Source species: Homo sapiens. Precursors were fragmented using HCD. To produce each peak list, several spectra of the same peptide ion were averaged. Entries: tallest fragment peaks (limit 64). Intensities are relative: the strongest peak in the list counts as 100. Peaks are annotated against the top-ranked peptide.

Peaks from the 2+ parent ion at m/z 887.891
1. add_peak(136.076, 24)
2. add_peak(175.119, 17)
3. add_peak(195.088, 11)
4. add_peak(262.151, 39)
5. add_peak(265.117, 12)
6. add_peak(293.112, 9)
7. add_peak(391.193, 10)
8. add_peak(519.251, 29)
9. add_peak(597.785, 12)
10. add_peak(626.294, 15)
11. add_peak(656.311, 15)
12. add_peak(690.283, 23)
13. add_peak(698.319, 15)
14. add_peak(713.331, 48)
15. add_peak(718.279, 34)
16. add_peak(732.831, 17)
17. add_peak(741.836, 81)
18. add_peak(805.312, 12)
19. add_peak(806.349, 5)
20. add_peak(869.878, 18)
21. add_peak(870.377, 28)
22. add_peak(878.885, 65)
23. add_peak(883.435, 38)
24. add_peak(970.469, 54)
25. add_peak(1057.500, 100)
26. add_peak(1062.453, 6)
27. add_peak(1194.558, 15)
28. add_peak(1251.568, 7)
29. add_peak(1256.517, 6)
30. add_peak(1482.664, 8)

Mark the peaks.
175.119 (y1) | 262.151 (y2) | 391.193 (y3) | 519.251 (y4) | 656.311 (y5) | 713.331 (y6) | 883.435 (y8) | 970.469 (y9) | 1057.500 (y10) | 1194.558 (y11) | 597.785 (y11^2+) | 626.294 (y12^2+) | 698.319 (y14^2+) | 1482.664 (y15) | 741.836 (y15^2+) | 293.112 (b2) | 718.279 (b7) | 805.312 (b8) | 1062.453 (b11) | 1256.517 (b13) | 732.831 (y15-18^2+) | 265.117 (a2) | 690.283 (a7) | 878.885 (p-18^2+) | 195.088 (internal GH) | 136.076 (immonium Y)

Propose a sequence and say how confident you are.
YESGSGHSSGLGHQESR
Confidence in the match: 99%

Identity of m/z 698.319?
At m/z 698.319 the ion is y14^2+, which denotes the last 14 residues (GSGHSSGLGHQESR), charge 2+.

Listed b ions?
b2, b7, b8, b11 and b13.